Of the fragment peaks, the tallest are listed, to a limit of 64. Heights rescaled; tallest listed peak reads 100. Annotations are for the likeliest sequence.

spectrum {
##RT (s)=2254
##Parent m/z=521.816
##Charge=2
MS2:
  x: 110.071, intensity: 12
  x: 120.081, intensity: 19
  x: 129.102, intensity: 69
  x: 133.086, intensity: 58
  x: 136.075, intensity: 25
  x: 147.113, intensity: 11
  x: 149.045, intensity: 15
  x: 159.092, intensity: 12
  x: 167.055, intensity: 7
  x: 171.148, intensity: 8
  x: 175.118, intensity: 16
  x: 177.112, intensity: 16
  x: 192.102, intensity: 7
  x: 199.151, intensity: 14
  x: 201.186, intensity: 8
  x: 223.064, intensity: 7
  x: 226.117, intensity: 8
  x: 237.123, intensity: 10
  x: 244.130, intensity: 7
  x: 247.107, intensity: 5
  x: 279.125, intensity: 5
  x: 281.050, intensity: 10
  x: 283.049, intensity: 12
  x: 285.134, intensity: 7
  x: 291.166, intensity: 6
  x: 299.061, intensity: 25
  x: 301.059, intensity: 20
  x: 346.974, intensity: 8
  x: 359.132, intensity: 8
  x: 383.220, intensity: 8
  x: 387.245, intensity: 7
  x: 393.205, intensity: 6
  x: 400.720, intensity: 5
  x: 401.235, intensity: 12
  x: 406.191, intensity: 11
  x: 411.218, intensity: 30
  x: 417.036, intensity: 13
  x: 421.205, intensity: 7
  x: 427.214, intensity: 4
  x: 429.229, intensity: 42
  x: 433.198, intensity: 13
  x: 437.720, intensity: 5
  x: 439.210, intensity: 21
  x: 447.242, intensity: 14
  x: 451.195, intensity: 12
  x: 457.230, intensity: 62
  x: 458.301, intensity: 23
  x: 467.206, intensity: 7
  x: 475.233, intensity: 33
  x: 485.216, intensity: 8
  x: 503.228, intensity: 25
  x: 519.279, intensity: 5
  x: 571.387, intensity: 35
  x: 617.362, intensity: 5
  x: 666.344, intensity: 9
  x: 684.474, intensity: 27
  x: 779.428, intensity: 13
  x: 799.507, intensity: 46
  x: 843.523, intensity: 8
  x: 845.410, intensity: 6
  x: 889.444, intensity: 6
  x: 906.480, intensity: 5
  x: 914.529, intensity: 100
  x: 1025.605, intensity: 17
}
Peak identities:
y1	175.12
y4	458.30
y5	571.39
y6	684.47
y7	799.51
y8	914.53
b2	244.13
b2-H2O	226.12
internal DDLL	457.23
Best hit: KDDLLALVR 99%
PTMs: none | Share of listed intensity explained: 30% | Backbone bonds with an ion: 6 of 8 | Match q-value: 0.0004 | Measured neutral mass: 1041.617 Da | Order not fixed by the main ion series: A6-V8

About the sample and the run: Digestion: trypsin.